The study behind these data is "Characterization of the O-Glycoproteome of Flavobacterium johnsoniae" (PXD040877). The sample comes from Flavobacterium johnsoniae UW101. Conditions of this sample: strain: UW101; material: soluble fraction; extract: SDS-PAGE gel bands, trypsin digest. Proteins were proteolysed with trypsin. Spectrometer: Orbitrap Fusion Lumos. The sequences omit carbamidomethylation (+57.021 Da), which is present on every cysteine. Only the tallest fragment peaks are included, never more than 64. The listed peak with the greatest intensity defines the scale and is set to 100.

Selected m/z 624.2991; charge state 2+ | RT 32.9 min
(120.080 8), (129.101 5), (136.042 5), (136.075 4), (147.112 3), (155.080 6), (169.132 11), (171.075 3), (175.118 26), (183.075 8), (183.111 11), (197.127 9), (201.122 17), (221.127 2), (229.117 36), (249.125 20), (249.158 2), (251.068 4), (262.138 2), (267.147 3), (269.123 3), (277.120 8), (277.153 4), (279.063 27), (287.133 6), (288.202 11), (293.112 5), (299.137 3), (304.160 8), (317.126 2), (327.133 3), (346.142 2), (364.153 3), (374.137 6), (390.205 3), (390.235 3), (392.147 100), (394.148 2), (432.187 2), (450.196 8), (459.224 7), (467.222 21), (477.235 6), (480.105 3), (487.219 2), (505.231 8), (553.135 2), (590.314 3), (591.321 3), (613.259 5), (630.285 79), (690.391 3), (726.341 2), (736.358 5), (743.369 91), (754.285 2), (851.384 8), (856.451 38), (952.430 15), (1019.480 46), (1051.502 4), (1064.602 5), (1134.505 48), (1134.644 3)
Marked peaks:
392.15 → b(3)
743.37 → y(5)
630.29 → y(4)
1134.51 → y(8)
1019.48 → y(7)
856.45 → y(6)
229.12 → b(2)
279.06 → int DM[+31.9898]
175.12 → y(1)
467.22 → y(3)
249.13 → int M[+31.9898]I-CO
201.12 → a(2)
304.16 → y(2)
450.20 → y(3)-NH3
277.12 → int M[+31.9898]I
505.23 → b(4)
477.24 → a(4)
287.13 → y(2)-NH3
374.14 → b(3)-H2O
613.26 → y(4)-NH3
293.11 → int YE
251.07 → int DM[+31.9898]-CO
136.08 → imm Y
277.15 → int IY
327.13 → int YY
364.15 → a(3)
390.21 → int M[+31.9898]II
299.14 → int YY-CO
390.24 → int IIY
726.34 → y(5)-NH3
487.22 → b(4)-H2O
249.16 → int IY-CO
Leading candidate: LDM[+31.9898]IIYYER - 90%
Chemical formula: C56H86N12O18S
Calculated mass: 1246.5904 Da
Explained intensity: 80%
Cleavages seen: 8 of 8
Source protein: DNA-directed RNA polymerase subunit beta' (rpoC, A5FIJ4)
Location: 135-143
Taxon: Flavobacterium johnsoniae